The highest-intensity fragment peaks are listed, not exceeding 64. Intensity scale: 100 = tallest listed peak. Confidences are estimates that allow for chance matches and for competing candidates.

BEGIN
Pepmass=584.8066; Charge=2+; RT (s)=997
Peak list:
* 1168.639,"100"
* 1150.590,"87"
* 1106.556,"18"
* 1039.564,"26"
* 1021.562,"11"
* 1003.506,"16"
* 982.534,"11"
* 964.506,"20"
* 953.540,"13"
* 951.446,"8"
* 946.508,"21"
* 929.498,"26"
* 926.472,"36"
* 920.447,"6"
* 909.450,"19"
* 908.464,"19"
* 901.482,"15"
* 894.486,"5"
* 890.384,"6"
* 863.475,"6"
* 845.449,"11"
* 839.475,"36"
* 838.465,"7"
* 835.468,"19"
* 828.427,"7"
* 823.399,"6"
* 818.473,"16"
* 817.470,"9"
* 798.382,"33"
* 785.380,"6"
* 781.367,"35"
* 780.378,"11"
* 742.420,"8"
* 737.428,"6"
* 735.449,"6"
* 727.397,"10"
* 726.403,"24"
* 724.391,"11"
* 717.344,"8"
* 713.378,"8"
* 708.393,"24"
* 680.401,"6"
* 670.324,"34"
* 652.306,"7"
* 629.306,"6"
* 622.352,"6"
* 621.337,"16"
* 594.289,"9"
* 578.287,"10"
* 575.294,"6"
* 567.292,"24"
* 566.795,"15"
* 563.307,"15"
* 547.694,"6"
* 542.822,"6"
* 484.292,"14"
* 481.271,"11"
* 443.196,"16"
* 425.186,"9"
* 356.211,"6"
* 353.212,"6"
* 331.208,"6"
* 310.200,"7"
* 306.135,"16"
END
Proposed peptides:
  EIKQNLHTW 99%
Calculated mass: 1167.6037 Da
Backbone bonds with an ion: 7 of 8
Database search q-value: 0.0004
Protein's organism: Homo sapiens
Measured neutral mass: 1167.599 Da
Stretches of unproven order: N5-L6
Peak identities:
ion	m/z
y2+	306.135
b3-H2O+	353.212
y3-H2O+	425.186
y3+	443.196
b4-H2O+	481.271
y5-H2O+	652.306
y5+	670.324
b6-H2O+	708.393
b6+	726.403
b6+ isotope	727.397
y6-H2O+	780.378
y6-NH3+	781.367
y6+	798.382
a7+	835.468
b7-H2O+	845.449
b7+	863.475
y7-H2O+	908.464
y7-NH3+	909.450
y7+	926.472
b8-H2O+	946.508
b8+	964.506
y8-H2O+	1021.562
y8+	1039.564

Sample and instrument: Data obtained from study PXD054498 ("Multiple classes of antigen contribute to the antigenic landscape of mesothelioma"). In terms of species, the sample is from Homo sapiens. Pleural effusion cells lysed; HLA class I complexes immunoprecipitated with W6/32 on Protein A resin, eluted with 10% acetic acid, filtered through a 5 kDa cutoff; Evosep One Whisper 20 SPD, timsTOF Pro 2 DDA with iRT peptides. Experimental condition: material: pleural effusion cells; clinical group: epithelioid malignant pleural mesothelioma; extract: HLA class I peptides (W6/32 immunoprecipitation). The samples were not digested with a protease. Run on Bruker Daltonics timsTOF series.